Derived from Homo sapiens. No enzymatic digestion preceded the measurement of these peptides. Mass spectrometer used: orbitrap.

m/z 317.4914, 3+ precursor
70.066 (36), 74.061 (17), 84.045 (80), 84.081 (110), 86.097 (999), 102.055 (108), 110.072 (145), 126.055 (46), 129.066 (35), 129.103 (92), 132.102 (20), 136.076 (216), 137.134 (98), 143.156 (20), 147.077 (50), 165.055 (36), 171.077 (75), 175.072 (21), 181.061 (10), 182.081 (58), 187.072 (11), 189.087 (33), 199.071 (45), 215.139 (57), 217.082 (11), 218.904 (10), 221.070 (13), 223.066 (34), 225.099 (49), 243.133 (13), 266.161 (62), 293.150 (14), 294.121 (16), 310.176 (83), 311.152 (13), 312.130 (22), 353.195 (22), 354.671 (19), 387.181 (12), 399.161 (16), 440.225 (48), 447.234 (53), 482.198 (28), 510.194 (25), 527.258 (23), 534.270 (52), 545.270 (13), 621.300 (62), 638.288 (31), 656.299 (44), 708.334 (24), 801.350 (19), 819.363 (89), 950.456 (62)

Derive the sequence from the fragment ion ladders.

Taking the precursor at m/z 317.4914 with its charge of 3+, we get a neutral mass of 949.452 Da.

y ladder as read from the C-terminus, with water plus a proton (19.018) as the base:
y1 182.081: +163.063 = Y
y2 310.176: +128.095 = K
y3 447.234: +137.058 = H
y4 534.270: +87.036 = S
y5 621.300: +87.030 = S
y6 708.334: +87.034 = S
From the final y ion to the whole peptide (MH+): 242.13 = a mass that would fit E + L/I, or K + N

So far the sequence reads [242.13 Da]SSSHKY, with masses in place of the unread parts.

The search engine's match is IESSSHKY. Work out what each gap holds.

Gap 242.13 -> IE (242.127)
The whole peptide comes to 949.451 Da, against 949.452 measured.

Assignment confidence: 0.99
Fragment assignments: {"imm(E-18)": 84.045, "imm(K-17)": 84.081, "imm(L/I)": 86.097, "imm(E)": 102.055, "imm(H)": 110.072, "imm(Y)": 136.076, "y2-17^2": 147.077, "internal-SS": 175.072, "y1": 182.081, "internal-ES-28": 189.087, "internal-ES-18": 199.071, "a2": 215.139, "internal-ES": 217.082, "internal-SH": 225.099, "b2": 243.133, "internal-HK": 266.161, "y2-17": 293.150, "internal-SSH-18": 294.121, "y2": 310.176, "y5^2": 311.152, "internal-SSH": 312.130, "internal-SHK": 353.195, "y6^2": 354.671, "internal-SSSH": 399.161, "internal-SSHK": 440.225, "y3": 447.234, "y4": 534.270, "y5": 621.300, "y6": 708.334, "y7-18": 819.363, "precursor": 950.456}